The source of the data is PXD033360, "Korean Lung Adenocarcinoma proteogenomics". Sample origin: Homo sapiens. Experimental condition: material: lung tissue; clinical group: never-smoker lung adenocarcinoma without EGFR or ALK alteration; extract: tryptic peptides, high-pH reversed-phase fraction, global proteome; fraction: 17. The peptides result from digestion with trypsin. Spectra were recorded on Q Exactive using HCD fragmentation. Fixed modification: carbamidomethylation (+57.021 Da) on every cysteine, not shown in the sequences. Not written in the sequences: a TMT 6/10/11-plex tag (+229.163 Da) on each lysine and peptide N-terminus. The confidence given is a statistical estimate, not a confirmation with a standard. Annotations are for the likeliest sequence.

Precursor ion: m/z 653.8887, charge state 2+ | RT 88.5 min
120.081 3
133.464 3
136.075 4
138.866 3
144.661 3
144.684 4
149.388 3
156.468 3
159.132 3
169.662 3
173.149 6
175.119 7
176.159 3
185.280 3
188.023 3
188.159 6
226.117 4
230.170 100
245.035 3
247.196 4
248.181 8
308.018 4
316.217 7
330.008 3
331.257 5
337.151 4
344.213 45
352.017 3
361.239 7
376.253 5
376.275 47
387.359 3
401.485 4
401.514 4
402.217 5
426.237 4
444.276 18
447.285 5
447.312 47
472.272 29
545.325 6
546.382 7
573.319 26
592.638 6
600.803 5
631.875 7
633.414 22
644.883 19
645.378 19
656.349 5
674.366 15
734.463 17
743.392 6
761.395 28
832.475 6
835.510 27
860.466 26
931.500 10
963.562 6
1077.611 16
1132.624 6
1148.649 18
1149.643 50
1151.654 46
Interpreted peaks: 376.275 y1 | 447.312 y2 | 546.382 y3 | 633.414 y4 | 734.463 y5 | 835.510 y6 | 963.562 y7 | 344.213 b1 | 472.272 b2 | 573.319 b3 | 674.366 b4 | 761.395 b5 | 860.466 b6 | 931.500 b7 | 656.349 b4-H2O | 743.392 b5-H2O | 316.217 a1 | 444.276 a2 | 545.325 a3 | 832.475 a6 | 644.883 parent-H2O++ | 645.378 parent-NH3++ | 230.170 cleaved tag
Top candidate: NQTTSVAK [0.99]
Modifications: only the fixed ones; Calculated mass: 1305.7658 Da; Precursor error: -2.3 ppm; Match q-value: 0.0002; Source protein: Nucleoporin p54 (NUP54, Q7Z3B4); Position in protein: 364-371; Species: Homo sapiens; Residues the ladder does not order: none